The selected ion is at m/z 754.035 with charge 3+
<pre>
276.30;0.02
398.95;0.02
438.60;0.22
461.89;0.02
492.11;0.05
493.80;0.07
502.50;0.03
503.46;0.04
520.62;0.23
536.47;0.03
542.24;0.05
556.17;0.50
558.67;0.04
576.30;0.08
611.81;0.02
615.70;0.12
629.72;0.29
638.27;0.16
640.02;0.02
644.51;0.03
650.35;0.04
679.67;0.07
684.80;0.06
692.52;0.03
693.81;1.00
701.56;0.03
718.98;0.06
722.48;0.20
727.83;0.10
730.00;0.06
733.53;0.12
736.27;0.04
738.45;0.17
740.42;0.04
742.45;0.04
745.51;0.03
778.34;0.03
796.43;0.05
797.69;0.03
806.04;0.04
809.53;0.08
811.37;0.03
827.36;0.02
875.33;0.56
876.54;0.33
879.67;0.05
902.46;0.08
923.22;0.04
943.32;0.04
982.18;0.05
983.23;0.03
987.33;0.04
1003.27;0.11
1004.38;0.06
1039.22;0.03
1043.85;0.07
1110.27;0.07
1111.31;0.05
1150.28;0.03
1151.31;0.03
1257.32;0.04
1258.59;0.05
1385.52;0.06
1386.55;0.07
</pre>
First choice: [+229.1629]-HWNEWGAFQPQM[+15.9949]QSLR
Certainty: 0.99
Lower-ranked matches: none in contention
Chemical formula: C99[13C]4H147N28[15N]O27S
Matched intensity: 58%
Backbone bonds with an ion: 7 of 15
Residues whose order the peaks leave open: H1-E4, P10-Q13, S14-R16
Marked peaks: 438.60 y7 2+, 520.62 b6 2+, 556.17 b7 2+, 629.72 b8 2+, 693.81 b9 2+, 733.53 b10-NH3 2+, 796.43 b4, 875.33 y7, 943.32 b13 2+, 982.18 b5, 983.23 b5 13C, 1003.27 y8, 1004.38 y8 13C, 1039.22 b6, 1110.27 b7, 1111.31 b7 13C, 1150.28 y9, 1151.31 y9 13C, 1257.32 b8, 1385.52 b9, 1386.55 b9 13C

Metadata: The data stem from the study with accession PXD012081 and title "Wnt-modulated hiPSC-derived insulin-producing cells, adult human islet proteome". The sample was taken from Homo sapiens. The sample: run type: fraction series; material: hiPSC-derived pancreatic endocrine cells and adult pancreatic islets (mixed in TMT pool); extract: basic pH reversed-phase peptide fraction. Cleaved with trypsin. The measurements used Orbitrap Fusion as the mass spectrometer and CID for fragmentation. Low-resolution MS/MS; allow 0.5 m/z on fragment masses.